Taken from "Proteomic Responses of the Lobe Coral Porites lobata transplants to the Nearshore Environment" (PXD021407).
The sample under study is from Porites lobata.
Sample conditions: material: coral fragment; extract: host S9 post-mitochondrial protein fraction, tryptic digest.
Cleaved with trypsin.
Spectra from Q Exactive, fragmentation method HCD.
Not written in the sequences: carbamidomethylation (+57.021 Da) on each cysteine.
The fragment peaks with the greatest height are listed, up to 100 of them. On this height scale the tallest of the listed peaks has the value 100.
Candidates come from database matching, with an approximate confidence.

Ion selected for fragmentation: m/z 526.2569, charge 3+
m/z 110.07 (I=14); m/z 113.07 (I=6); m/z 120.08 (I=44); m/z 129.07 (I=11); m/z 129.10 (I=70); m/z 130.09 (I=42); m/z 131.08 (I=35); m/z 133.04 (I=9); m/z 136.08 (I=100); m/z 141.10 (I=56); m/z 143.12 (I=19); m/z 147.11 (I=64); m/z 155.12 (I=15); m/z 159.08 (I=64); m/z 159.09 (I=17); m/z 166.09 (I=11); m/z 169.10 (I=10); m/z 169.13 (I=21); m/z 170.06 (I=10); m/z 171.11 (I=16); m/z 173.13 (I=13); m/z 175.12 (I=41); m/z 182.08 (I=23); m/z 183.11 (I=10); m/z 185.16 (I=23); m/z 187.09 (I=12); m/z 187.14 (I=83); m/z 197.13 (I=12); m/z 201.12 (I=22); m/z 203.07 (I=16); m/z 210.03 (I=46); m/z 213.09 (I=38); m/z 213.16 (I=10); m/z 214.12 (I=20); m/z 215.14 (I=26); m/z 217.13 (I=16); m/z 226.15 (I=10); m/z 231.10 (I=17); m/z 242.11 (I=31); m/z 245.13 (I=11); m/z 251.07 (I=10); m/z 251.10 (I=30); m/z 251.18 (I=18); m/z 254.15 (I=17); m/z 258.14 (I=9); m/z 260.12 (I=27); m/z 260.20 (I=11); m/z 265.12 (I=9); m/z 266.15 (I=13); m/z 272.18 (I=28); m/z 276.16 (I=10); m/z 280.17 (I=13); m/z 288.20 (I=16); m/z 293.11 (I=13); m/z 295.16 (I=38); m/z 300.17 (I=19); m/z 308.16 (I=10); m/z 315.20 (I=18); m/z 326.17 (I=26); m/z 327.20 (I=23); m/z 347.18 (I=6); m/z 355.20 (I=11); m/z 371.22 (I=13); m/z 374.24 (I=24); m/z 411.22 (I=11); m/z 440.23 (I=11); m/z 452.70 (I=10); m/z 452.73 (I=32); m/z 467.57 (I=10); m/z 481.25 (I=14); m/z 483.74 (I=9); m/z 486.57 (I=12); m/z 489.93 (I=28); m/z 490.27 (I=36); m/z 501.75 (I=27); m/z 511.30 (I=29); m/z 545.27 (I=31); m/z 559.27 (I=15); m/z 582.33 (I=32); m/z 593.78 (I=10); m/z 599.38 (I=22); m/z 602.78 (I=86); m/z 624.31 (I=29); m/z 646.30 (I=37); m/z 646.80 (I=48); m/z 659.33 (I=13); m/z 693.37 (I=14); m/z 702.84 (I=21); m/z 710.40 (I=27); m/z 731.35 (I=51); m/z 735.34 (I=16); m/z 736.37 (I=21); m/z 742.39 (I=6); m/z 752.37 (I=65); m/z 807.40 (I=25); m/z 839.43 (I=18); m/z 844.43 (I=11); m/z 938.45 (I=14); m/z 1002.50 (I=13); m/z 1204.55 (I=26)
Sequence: TGTISDYEQAHNLK (99%)
Calculated monoisotopic mass: 1575.7529 Da
Error: -2.6 ppm
Bond coverage: 12 of 13
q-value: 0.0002
Protein: Tr-type G domain-containing protein (PLOB_00020036, A0ABN8RKH9)
Residues: 452-465
Protein's organism: Porites lobata
Order taken from the database: T1-G2
Assignments: 110.07: imm(H), 129.10: y1-18, 130.09: y1-17, 131.08: a2, 136.08: imm(Y), 147.11: y1, 159.08: b2, 242.11: b3-18, 260.12: b3, 260.20: y2, 347.18: y6-17^2, 355.20: b4-18, 374.24: y3, 411.22: y7-18^2, 501.75: y8^2, 511.30: y4, 559.27: y9^2, 582.33: y5, 593.78: y10-18^2, 602.78: y10^2, 659.33: y11^2, 693.37: y6-17, 710.40: y6, 839.43: y7, 1002.50: y8, 1204.55: y10